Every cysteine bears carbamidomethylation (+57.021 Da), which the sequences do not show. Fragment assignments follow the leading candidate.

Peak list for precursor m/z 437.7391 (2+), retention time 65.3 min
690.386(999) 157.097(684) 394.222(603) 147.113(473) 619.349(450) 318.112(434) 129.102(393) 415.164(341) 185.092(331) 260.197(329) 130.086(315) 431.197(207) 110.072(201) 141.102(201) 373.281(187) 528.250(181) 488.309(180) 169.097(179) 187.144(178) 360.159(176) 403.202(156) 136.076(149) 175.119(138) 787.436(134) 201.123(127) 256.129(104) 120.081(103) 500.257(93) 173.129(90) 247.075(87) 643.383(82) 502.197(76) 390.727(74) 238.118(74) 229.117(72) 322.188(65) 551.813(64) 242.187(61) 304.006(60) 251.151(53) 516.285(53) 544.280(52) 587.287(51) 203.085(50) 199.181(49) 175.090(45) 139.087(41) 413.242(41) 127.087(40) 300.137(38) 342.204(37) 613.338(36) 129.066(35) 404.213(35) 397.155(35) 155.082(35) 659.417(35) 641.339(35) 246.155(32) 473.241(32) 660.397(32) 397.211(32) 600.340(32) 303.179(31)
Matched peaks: 147.113 y1 +K; 260.197 y2 +L; 373.281 y3 +I; 488.309 y4 +D; 619.349 y5 +M; 690.386 y6 +A; 787.436 y7 +P; 394.222 y7²⁺; 185.092 b2 +SP; 256.129 b3 +A; 502.197 b5 +MD; 129.102 y1-H2O; 130.086 y1-NH3; 242.187 y2-H2O; 238.118 b3-H2O; 157.097 a2; 141.102 internal PA-CO; 169.097 internal PA; 175.090 internal AM-CO; 201.123 internal DI-CO; 203.085 internal AM; 229.117 internal DI; 247.075 internal MD; 300.137 internal PAM; 318.112 internal AMD; 342.204 internal DIL; 360.159 internal MDI; 415.164 internal PAMD; 431.197 internal AMDI; 473.241 internal MDIL; 528.250 internal PAMDI
Peptide candidates:
1. SPAMDILK - 0.99
Mods: none; Error: +0.8 ppm; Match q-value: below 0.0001; Species: Helicobacter cinaedi; Observed mass: 873.464 Da; Order not shown by the fragments: none

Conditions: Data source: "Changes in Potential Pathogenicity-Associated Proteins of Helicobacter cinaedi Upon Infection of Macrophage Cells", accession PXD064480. Biological source: Helicobacter cinaedi CCUG 18818 = ATCC BAA-847. Recorded for this sample: strain: ATCC BAA-847. The digestion used trypsin. Note that the instrument was Q Exactive HF.